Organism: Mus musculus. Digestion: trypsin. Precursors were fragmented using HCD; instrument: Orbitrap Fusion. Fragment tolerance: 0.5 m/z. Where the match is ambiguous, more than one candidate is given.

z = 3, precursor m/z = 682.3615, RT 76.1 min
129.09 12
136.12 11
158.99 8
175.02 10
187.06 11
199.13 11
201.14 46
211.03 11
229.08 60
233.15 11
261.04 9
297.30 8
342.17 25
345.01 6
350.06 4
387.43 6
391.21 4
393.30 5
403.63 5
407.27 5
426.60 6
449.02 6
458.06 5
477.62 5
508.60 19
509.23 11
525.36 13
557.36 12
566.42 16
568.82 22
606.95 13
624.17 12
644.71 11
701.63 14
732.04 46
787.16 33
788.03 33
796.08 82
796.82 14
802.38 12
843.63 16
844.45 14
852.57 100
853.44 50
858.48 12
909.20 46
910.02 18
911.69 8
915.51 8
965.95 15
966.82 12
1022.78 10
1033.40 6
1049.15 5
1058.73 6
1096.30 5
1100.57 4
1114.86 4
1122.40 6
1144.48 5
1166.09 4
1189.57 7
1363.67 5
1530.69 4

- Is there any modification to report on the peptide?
  No, none to report.

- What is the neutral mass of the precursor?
  It is 2044.063 Da, since (m/z − 1.00728) × 3 gives that value.

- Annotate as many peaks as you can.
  {"y1": 175.02, "a2": 201.14, "b2-H2O": 211.03, "b2": 229.08, "b3": 342.17, "y6(2+)": 387.43, "b8-H2O(2+)": 449.02, "b8(2+)": 458.06, "y8(2+)": 508.60, "y4": 557.36, "y9(2+) or b5-NH3": 566.42, "y14(3+)": 568.82, "y10(2+)": 624.17, "b12(2+)": 701.63, "y12(2+)": 732.04, "y13-H2O(2+)": 787.16, "y13(2+)": 796.08, "y14-H2O(2+)": 843.63, "y14(2+)": 852.57, "y15(2+)": 909.20, "y16(2+)": 965.95}

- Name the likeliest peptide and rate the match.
  DLILQCLDDKDESIRLR
How sure: 99%

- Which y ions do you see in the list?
  y1, y4, y6, y8, y10, y12, y13, y14, y15 and y16.

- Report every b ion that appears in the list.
  b2, b3, b8 and b12.